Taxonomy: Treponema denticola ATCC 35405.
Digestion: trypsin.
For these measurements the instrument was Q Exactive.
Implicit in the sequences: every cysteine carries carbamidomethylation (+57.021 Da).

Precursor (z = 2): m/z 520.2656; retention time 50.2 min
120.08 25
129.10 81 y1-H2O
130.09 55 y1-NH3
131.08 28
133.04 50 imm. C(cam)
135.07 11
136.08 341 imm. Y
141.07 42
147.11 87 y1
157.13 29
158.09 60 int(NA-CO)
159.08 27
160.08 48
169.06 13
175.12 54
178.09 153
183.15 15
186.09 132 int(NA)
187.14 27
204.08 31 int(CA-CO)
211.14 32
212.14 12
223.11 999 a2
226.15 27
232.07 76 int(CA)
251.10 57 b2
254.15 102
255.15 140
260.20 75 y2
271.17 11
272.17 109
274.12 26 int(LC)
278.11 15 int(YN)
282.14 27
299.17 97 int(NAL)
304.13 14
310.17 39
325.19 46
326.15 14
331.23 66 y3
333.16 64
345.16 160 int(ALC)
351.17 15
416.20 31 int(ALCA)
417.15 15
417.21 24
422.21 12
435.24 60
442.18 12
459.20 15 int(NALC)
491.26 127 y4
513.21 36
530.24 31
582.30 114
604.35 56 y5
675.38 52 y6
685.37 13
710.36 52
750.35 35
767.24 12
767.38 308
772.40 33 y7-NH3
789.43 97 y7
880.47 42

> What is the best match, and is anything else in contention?
SYNALCALK
Match confidence: 99%

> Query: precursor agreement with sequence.
Calculated m/z: 520.2657; error: -0.2 ppm.